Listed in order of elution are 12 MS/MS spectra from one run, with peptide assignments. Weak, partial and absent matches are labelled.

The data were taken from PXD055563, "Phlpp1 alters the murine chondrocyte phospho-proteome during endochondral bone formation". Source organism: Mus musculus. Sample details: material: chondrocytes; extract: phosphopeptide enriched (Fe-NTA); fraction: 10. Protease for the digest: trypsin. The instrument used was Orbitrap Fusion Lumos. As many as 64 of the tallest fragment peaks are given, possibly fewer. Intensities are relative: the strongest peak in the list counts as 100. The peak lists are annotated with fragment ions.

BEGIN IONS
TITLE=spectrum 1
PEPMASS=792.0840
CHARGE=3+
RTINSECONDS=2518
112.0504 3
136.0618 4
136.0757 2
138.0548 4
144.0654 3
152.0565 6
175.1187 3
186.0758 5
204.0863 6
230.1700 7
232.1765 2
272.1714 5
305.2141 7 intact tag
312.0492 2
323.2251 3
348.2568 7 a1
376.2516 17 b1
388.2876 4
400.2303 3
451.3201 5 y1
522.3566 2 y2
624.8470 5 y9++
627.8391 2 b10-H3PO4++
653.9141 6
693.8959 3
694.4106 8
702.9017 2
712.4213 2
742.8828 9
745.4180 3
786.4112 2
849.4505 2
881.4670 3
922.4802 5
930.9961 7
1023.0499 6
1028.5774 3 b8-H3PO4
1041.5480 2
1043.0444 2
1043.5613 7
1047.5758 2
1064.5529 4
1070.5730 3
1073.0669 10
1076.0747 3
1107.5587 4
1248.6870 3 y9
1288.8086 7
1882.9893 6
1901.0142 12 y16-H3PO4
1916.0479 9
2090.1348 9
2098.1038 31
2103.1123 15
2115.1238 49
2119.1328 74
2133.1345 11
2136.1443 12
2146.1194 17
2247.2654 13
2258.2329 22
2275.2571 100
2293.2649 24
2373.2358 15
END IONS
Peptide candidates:
#1 (+304.21)-APVSGSRS(+79.97)PEREASGAK(+304.21) (60%)
#2 (+304.21)-APVS(+79.97)GSRSPEREASGAK(+304.21) (15%)
#3 (+304.21)-APVSGS(+79.97)RSPEREASGAK(+304.21) (10%)

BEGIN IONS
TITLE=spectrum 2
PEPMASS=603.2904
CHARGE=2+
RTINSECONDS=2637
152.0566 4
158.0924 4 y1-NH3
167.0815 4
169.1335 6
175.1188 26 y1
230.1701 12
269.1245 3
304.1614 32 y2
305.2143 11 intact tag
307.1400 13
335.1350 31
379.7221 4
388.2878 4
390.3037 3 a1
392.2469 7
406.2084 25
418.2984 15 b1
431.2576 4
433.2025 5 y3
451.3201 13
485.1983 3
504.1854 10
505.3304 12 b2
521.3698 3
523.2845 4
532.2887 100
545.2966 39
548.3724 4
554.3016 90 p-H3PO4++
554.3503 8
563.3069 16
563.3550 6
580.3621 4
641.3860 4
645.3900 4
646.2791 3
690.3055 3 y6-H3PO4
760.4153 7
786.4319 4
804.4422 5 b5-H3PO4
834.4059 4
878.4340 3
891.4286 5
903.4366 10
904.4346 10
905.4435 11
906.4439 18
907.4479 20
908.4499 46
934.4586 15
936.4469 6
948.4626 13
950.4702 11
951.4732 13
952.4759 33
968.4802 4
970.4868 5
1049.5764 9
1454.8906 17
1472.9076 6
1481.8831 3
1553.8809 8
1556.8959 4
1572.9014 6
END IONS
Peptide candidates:
#1 (+304.21)-LSTS(+79.97)EER (70%)
#2 (+304.21)-LST(+79.97)SEER (25%)

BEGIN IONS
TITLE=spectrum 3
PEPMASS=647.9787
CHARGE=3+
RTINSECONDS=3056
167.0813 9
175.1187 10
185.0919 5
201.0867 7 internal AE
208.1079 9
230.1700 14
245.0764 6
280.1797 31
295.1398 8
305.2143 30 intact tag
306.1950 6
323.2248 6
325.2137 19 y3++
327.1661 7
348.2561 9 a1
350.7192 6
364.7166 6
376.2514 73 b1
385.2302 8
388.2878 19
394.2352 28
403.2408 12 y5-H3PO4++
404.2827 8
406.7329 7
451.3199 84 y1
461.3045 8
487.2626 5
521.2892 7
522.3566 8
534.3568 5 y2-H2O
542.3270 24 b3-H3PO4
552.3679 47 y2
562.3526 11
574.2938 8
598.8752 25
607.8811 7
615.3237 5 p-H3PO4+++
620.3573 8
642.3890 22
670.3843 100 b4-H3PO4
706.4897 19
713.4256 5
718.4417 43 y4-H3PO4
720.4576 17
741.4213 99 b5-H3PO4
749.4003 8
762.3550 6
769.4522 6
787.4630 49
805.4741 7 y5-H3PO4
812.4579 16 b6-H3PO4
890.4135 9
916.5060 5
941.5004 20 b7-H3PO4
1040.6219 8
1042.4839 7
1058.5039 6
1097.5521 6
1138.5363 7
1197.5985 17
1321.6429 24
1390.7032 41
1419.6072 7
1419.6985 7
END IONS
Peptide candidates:
#1 (+304.21)-APS(+79.97)QAAESS(+79.97)PTK(+304.21) (95%)
#2 (+304.21)-APS(+79.97)QAAES(+79.97)SPTK(+304.21) (5%)
PTMs: a TMTpro tag on the N-terminus, phosphorylation on S3, phosphorylation on S9 and a TMTpro tag on K12; Intensity explained: 52%; Cleavages seen: 4 of 11

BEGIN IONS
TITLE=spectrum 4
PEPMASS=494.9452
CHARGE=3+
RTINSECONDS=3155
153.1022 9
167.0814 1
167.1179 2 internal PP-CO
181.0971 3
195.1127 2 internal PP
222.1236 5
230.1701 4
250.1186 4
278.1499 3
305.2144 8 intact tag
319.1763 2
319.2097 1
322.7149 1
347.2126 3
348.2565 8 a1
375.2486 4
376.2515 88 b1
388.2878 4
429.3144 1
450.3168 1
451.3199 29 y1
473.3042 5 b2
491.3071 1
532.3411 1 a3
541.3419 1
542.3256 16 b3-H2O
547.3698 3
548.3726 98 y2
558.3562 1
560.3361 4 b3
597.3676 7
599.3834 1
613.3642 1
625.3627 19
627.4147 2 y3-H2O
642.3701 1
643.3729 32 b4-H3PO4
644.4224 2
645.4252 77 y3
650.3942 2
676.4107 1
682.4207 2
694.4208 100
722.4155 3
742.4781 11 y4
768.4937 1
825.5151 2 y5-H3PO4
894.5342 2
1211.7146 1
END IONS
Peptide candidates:
#1 (+304.21)-APST(+79.97)PPPK(+304.21) (95%)
PTMs: a TMTpro tag on the N-terminus, phosphorylation on T4 and a TMTpro tag on K8; Intensity explained: 66%; Cleavages seen: 7 of 7

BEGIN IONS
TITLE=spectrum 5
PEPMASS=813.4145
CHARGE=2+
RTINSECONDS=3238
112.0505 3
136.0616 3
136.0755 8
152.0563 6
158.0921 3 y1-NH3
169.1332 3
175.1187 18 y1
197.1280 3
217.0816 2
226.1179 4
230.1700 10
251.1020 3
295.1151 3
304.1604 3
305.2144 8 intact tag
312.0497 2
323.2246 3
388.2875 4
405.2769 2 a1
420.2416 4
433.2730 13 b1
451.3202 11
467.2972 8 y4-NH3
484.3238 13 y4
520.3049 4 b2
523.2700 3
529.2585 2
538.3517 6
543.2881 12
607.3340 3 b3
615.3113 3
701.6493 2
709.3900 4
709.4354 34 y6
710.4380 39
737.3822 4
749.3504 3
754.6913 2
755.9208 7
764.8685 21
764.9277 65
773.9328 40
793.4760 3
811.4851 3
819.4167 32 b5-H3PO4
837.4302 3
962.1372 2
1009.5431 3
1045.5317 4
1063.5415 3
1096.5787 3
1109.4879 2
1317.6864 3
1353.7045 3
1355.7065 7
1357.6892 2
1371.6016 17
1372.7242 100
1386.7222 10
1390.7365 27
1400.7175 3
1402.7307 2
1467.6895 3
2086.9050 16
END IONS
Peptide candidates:
#1 (+304.21)-QSSET(+79.97)PQPVLR (98%)
PTMs: a TMTpro tag on the N-terminus and phosphorylation on T5; Intensity explained: 21%; Cleavages seen: 6 of 10

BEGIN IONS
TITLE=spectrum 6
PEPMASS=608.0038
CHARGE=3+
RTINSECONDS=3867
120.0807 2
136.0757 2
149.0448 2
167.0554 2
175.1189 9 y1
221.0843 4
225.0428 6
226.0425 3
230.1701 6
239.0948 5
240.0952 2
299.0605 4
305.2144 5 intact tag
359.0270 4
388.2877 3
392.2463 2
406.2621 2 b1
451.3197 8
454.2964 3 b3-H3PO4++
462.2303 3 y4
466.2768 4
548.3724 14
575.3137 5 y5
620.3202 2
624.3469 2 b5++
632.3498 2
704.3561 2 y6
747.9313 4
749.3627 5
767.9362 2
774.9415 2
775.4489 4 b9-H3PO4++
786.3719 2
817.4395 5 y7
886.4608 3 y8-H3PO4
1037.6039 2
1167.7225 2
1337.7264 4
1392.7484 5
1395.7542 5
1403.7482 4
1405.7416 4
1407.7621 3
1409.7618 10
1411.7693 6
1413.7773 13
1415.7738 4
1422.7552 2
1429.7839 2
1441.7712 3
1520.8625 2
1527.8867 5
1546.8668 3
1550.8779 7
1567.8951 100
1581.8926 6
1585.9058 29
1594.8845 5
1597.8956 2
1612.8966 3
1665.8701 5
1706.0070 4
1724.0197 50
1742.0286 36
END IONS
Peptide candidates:
#1 (+304.21)-TK(+304.21)S(+79.97)LEITGER (90%)
PTMs: a TMTpro tag on the N-terminus, a TMTpro tag on K2 and phosphorylation on S3; Intensity explained: 9%; Cleavages seen: 6 of 9

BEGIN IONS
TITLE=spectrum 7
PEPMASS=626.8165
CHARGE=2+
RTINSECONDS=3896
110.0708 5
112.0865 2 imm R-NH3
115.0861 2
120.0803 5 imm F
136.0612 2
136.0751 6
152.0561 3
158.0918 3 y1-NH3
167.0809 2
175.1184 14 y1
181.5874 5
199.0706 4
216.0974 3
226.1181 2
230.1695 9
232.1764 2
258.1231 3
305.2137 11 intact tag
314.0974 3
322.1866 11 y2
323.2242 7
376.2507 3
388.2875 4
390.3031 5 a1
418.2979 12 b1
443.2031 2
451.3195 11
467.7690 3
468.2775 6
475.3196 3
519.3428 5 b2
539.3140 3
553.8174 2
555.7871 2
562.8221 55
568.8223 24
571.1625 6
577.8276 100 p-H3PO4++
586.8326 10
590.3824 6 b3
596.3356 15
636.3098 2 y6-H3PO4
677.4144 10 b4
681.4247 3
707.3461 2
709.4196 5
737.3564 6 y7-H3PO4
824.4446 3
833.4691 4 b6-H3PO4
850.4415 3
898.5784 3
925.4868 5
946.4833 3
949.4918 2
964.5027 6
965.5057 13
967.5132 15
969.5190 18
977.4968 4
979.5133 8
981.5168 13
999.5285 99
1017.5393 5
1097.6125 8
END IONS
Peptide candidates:
#1 (+304.21)-ITASSS(+79.97)FR (55%)
#2 (+304.21)-ITASS(+79.97)SFR (40%)

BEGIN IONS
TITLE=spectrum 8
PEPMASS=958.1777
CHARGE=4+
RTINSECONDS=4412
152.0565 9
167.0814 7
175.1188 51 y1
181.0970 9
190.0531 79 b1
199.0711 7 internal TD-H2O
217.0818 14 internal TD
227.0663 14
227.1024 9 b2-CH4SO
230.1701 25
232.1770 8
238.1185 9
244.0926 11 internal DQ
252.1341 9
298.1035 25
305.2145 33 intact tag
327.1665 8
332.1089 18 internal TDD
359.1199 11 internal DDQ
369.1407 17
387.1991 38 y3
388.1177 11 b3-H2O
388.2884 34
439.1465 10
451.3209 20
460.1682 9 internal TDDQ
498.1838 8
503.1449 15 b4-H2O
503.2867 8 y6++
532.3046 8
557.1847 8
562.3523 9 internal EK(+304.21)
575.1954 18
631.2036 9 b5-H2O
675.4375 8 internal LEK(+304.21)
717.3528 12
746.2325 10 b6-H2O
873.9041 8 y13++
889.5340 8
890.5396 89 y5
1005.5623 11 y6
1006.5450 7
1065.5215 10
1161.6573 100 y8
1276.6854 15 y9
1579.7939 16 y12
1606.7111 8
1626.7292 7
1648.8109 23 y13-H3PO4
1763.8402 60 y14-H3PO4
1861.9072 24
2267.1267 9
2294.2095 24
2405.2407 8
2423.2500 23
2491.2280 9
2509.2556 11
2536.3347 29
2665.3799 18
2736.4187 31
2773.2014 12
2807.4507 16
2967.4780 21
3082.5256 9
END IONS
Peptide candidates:
#1 (+42.01)-M(+15.99)TDDQDC(+57.02)AAELEK(+304.21)VDS(+79.97)SSEDGVDAK(+304.21)PDR (60%)
#2 (+42.01)-M(+15.99)T(+79.97)DDQDC(+57.02)AAELEK(+304.21)VDSSSEDGVDAK(+304.21)PDR (15%)
#3 (+42.01)-M(+15.99)TDDQDC(+57.02)AAELEK(+304.21)VDSS(+79.97)SEDGVDAK(+304.21)PDR (5%)
#4 (+42.01)-M(+15.99)TDDQDC(+57.02)AAELEK(+304.21)VDSSS(+79.97)EDGVDAK(+304.21)PDR (5%)

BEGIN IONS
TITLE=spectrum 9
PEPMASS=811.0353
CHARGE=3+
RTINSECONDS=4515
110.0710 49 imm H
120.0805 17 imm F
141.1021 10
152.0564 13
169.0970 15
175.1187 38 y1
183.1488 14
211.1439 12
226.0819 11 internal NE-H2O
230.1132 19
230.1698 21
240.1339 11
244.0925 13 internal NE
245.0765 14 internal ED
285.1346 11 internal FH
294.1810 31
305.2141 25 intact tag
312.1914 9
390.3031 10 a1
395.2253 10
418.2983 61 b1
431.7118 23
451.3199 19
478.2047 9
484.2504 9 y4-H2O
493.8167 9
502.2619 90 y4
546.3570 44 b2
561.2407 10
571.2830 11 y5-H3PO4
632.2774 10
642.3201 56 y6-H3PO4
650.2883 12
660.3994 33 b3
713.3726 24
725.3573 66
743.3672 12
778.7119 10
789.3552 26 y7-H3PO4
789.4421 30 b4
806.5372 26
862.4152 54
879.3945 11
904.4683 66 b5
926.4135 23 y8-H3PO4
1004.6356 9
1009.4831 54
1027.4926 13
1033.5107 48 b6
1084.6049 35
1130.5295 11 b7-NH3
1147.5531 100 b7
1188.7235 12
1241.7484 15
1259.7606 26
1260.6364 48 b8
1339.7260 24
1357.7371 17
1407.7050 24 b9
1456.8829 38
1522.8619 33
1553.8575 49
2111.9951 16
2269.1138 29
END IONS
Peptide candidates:
#1 (+304.21)-LQNEDENIFHM(+15.99)AS(+79.97)PTER (99%)
PTMs: a TMTpro tag on the N-terminus, oxidation on M11 and phosphorylation on S13; Intensity explained: 51%; Cleavages seen: 11 of 16

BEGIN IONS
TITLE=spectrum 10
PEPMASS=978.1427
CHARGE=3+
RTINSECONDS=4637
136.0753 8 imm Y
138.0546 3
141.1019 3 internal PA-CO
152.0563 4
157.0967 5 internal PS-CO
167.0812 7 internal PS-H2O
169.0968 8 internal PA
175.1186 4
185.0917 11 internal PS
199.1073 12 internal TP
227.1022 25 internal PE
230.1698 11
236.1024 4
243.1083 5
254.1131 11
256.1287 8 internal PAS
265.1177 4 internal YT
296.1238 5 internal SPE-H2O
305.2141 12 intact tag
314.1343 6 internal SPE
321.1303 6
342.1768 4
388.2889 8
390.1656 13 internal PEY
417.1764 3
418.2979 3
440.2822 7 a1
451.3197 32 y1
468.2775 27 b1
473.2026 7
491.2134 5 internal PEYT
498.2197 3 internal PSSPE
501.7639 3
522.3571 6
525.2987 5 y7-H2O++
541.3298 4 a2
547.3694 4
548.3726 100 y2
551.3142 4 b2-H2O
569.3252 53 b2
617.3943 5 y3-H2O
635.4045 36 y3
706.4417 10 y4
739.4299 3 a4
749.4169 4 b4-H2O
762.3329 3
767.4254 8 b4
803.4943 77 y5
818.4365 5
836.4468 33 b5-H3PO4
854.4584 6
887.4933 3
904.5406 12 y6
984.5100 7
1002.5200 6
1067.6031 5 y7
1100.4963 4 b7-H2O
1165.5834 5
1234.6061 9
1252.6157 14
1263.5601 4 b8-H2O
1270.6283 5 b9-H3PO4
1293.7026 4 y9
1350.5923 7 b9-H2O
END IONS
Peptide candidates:
#1 (+304.21)-YTPTS(+79.97)PSYSPSSPEYTPASPK(+304.21) (70%)
#2 (+304.21)-YTPTSPS(+79.97)YSPSSPEYTPASPK(+304.21) (20%)

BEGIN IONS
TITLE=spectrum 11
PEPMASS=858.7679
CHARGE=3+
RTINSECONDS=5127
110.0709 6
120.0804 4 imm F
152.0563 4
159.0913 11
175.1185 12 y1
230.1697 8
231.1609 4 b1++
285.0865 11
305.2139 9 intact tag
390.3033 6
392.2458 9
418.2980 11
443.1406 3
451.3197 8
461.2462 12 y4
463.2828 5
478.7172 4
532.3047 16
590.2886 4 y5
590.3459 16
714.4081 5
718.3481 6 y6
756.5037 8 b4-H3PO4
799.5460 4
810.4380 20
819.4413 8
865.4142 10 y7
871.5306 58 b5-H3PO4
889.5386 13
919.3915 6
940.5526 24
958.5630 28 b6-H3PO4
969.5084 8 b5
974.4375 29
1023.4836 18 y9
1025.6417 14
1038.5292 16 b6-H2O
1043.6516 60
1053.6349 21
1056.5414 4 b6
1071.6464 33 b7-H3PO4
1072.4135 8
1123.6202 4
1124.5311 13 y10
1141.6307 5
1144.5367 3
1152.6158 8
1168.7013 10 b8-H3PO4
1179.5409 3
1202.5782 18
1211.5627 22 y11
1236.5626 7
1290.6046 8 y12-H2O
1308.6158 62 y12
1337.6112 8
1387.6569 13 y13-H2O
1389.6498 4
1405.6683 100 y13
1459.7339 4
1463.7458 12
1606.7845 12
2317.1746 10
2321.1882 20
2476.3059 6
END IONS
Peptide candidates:
#1 (+304.21)-RLLS(+79.97)DSLPPSTGTFQEAQSR (90%)
#2 (+304.21)-RLLSDS(+79.97)LPPSTGTFQEAQSR (10%)
PTMs: a TMTpro tag on the N-terminus and phosphorylation on S4; Intensity explained: 51%; Cleavages seen: 13 of 19

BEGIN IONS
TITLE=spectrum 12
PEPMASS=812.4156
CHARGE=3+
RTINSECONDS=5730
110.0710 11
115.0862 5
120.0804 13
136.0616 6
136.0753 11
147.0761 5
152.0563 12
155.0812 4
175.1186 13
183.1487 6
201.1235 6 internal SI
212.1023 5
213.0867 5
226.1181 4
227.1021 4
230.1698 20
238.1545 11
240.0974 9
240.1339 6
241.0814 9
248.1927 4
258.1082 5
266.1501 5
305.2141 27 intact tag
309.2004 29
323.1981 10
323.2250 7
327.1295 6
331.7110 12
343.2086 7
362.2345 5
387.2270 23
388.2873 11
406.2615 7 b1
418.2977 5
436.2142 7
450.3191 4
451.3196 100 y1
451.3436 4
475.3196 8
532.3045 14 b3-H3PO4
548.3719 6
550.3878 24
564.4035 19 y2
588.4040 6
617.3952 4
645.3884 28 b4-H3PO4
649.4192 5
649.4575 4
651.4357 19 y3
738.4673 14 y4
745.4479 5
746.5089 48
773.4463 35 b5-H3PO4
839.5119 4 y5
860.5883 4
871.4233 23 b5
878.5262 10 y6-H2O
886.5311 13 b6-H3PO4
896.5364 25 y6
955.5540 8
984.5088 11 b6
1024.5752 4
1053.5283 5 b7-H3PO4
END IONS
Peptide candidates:
#1 (+304.21)-TGS(+79.97)LQLS(+79.97)STSIGTSSLK(+304.21) (45%)
#2 (+304.21)-TGS(+79.97)LQLSS(+79.97)TSIGTSSLK(+304.21) (20%)
#3 (+304.21)-TGS(+79.97)LQLSSTS(+79.97)IGTSSLK(+304.21) (15%)
#4 (+304.21)-TGS(+79.97)LQLSST(+79.97)SIGTSSLK(+304.21) (15%)